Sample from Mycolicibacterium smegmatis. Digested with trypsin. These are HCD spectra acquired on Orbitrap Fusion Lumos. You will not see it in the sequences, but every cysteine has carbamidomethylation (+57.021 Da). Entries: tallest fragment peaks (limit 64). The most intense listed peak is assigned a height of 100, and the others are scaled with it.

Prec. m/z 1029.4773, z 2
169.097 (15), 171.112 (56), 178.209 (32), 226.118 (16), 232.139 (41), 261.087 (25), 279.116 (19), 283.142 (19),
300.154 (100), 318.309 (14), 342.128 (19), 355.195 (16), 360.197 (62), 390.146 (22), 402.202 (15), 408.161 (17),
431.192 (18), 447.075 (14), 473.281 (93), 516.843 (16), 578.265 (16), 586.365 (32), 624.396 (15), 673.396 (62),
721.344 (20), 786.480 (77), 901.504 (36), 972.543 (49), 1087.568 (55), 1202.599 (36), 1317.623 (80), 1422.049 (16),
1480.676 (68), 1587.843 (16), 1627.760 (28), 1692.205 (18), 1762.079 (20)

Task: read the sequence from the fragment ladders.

Given a precursor m/z of 1029.4773 and a charge of 2+, the neutral mass equals 2056.940 Da.

In the y series, reading runs from the C-terminus and begins at water plus a proton (19.018):
y2 232.139: +213.121 = a gap that could be G + R, or N + V
y3 360.197: +128.058 = Q
y4 473.281: +113.084 = L/I
y5 586.365: +113.084 = L/I
y6 673.396: +87.031 = S
y7 786.480: +113.084 = L/I
y8 901.504: +115.024 = D
y9 972.543: +71.039 = A
y10 1087.568: +115.025 = D
y11 1202.599: +115.031 = D
y12 1317.623: +115.024 = D
y13 1480.676: +163.053 = Y
y14 1627.760: +147.084 = F
Between the last y ion and the whole peptide (MH+): 430.19 = an open gap

Stepping through the b ions from the N-terminus, beginning from a proton (1.007):
b2 171.112: +170.105 = a gap that could be A + V, or G + L/I
b3 300.154: +129.042 = E
b4 431.192: +131.038 = M
b5 578.265: +147.073 = F

The steps fix (170.105 Da)EMFYDDDADLSLLQ(213.121 Da), where a mass stands for residues that they leave open. Mass does not tell L from I, so L stands for either.

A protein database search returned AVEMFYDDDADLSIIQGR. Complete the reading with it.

170.105 = AV (calculated 170.106)
213.121 = GR (calculated 213.123)
Calculated mass 2056.941 Da; observed 2056.940 Da.

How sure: very high
Peak annotations: 232.139 -> y2; 360.197 -> y3; 473.281 -> y4; 586.365 -> y5; 673.396 -> y6; 786.480 -> y7; 901.504 -> y8; 972.543 -> y9; 1087.568 -> y10; 1202.599 -> y11; 1317.623 -> y12; 1480.676 -> y13; 1627.760 -> y14; 171.112 -> b2; 300.154 -> b3; 431.192 -> b4; 578.265 -> b5; 261.087 -> EM internal; 279.116 -> MF internal